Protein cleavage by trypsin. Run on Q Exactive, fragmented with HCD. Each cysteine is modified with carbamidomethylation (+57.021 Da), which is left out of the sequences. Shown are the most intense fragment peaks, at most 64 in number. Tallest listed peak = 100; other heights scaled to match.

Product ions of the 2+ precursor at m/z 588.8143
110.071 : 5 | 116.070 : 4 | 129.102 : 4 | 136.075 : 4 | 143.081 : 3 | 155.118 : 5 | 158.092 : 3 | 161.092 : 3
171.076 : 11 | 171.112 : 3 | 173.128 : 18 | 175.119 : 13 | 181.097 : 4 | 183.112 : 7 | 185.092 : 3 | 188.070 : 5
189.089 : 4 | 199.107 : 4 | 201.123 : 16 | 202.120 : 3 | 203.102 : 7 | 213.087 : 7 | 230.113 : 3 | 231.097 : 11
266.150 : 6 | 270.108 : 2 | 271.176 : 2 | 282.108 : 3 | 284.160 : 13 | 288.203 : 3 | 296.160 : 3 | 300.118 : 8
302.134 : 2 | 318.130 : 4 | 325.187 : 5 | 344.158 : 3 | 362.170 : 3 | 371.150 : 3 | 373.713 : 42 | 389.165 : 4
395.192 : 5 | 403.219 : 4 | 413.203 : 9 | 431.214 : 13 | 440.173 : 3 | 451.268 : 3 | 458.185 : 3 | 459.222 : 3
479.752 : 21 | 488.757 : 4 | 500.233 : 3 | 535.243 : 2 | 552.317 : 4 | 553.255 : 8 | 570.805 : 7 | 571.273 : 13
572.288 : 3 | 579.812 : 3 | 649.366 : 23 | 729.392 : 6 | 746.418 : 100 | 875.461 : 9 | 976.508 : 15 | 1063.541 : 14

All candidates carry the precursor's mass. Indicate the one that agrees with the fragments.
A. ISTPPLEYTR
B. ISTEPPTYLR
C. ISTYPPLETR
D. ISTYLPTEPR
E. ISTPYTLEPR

B, sequence ISTEPPTYLR. Matched b and y ions: 6 for A, 14 for B, 6 for C, 6 for D and 6 for E.

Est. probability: 0.99
Annotated peaks:
- 136.075: imm Y
- 158.092: y1-NH3
- 161.092: ST-CO internal
- 171.076: ST-H2O internal
- 171.112: PT-CO internal
- 173.128: a2
- 175.119: y1
- 181.097: PT-H2O internal
- 183.112: b2-H2O
- 189.089: ST internal
- 199.107: PT internal
- 201.123: b2
- 203.102: TE-CO internal
- 213.087: TE-H2O internal
- 231.097: TE internal
- 271.176: y2-NH3
- 284.160: b3-H2O
- 288.203: y2
- 296.160: PPT internal
- 300.118: STE-H2O internal
- 318.130: STE internal
- 325.187: y5^2+
- 344.158: PTY-H2O internal
- 362.170: PTY internal
- 373.713: y6^2+
- 403.219: a4
- 413.203: b4-H2O
- 431.214: b4
- 451.268: y3
- 459.222: PPTY internal
- 479.752: y8-H2O^2+
- 488.757: y8^2+
- 552.317: y4
- 579.812: precursor-H2O^2+
- 649.366: y5
- 729.392: y6-NH3
- 746.418: y6
- 875.461: y7
- 976.508: y8
- 1063.541: y9